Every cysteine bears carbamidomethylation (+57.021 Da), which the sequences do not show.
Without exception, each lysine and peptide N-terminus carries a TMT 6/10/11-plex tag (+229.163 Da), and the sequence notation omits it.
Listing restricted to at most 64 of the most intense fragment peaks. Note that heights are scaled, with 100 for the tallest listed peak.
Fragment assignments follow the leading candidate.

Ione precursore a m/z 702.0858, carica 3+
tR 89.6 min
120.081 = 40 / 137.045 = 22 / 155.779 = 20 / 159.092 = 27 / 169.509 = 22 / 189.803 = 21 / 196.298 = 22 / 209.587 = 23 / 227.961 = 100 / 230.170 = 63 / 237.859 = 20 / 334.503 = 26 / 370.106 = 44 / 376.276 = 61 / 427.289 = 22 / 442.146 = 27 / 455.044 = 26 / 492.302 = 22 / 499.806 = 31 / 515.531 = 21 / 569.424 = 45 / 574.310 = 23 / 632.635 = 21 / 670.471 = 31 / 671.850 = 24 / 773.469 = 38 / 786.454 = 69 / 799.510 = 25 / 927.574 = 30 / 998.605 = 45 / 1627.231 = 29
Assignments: 376.28 y1; 569.42 b3; 670.47 b4; 799.51 b5; 927.57 b6; 998.61 b7; 773.47 y5-CH4SO; 230.17 tag ion
Proposed peptide: LLLTEQALGVLSNM(+15.99)K - highly likely, 90%
Formula: C88[13C]8H168N20[15N]2O27S

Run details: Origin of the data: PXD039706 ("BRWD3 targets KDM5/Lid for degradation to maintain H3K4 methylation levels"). The sample was sourced from Drosophila melanogaster. Sample details: material: embryos; time: 18-24 h after egg laying; extract: anti-HA immunoprecipitation; mixed conditions: BRWD3-HA IP and Oregon-R control IP, 3 replicates each. Proteins were digested with trypsin. The peptide ions were fragmented by HCD; the mass spectrometer was Orbitrap Fusion.